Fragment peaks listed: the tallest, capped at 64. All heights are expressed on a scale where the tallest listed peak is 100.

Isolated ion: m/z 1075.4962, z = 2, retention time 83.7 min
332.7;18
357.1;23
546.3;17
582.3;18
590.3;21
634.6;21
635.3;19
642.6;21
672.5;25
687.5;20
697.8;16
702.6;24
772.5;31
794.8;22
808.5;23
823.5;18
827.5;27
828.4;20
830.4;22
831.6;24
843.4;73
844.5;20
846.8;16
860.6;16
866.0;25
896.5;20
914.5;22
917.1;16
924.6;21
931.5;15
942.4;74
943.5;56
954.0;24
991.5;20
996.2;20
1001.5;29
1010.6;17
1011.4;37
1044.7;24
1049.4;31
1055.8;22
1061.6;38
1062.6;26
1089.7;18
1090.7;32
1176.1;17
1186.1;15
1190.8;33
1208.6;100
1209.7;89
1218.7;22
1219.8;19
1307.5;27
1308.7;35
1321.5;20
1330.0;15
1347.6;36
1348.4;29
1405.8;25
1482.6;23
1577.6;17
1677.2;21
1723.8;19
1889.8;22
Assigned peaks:
  582.3 b6-H2O
  772.5 b8
  843.4 b9
  844.5 b9 13C
  914.5 a10 or y9-H2O
  942.4 b10
  943.5 b10 13C
  1061.6 y10
  1062.6 y10 13C
  1089.7 b11
  1208.6 y11
  1209.7 y11 13C
  1218.7 b12
  1219.8 b12 13C
  1307.5 y12
  1347.6 b13
Shortlist:
1. DKPSGDTAAVFEEGGDVDDLL - 0.90
Modified residues: none
Calculated mass: 2148.9699 Da
Precursor mass error: +3.7 ppm
Matched intensity: 39%
Precursor neutral mass: 2148.978 Da

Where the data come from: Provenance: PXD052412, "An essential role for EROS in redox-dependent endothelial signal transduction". The analysed material came from Homo sapiens. Sample conditions: strain: HUVEC; material: cells. Protease: trypsin. The peptide ions were fragmented by CID; the mass spectrometer was LTQ Orbitrap Elite. Fragments were measured at unit resolution, so match them within 0.5 m/z.